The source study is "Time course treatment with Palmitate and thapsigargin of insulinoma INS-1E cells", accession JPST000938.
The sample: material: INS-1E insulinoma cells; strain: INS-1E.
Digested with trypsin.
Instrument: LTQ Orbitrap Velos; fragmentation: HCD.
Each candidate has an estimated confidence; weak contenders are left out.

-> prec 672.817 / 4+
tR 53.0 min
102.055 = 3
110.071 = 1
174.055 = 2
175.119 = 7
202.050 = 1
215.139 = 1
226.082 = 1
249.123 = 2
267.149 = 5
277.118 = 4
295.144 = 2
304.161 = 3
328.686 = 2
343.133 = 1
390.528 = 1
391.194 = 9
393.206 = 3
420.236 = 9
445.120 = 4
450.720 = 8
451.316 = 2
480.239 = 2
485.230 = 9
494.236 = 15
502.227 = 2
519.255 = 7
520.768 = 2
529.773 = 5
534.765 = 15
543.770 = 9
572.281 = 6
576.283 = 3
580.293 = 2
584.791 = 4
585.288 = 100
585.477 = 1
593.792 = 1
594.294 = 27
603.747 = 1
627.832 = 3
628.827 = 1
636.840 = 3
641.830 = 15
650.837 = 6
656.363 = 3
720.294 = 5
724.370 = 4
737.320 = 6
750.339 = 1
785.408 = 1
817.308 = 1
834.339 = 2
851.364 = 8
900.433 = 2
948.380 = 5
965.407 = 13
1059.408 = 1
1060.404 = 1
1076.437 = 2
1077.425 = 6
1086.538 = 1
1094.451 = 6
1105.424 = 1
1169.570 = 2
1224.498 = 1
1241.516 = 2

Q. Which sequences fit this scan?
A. [iTRAQ8plex]-DVHEDSVTIFFENNW[Dioxidation]QSER
ID confidence: 0.90

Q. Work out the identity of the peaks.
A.
175.119 → y1
304.161 → y2
391.194 → y3
519.255 → y4
737.320 → y5
851.364 → y6
965.407 → y7
1094.451 → y8
1241.516 → y9
420.236 → b1
656.363 → b3
328.686 → b3++
785.408 → b4
393.206 → b4++
900.433 → b5
450.720 → b5++
494.236 → b6++
1086.538 → b7
543.770 → b7++
594.294 → b8++
650.837 → b9++
724.370 → b10++
502.227 → y4-NH3
720.294 → y5-NH3
834.339 → y6-NH3
948.380 → y7-NH3
1076.437 → y8-H2O
1077.425 → y8-NH3
1224.498 → y9-NH3
485.230 → b6-H2O++
534.765 → b7-H2O++
1169.570 → b8-H2O
585.288 → b8-H2O++
641.830 → b9-H2O++
215.139 → TI internal
249.123 → FE-CO internal
267.149 → FF-CO internal
277.118 → FE internal
295.144 → FF internal
102.055 → imm(E)
110.071 → imm(H)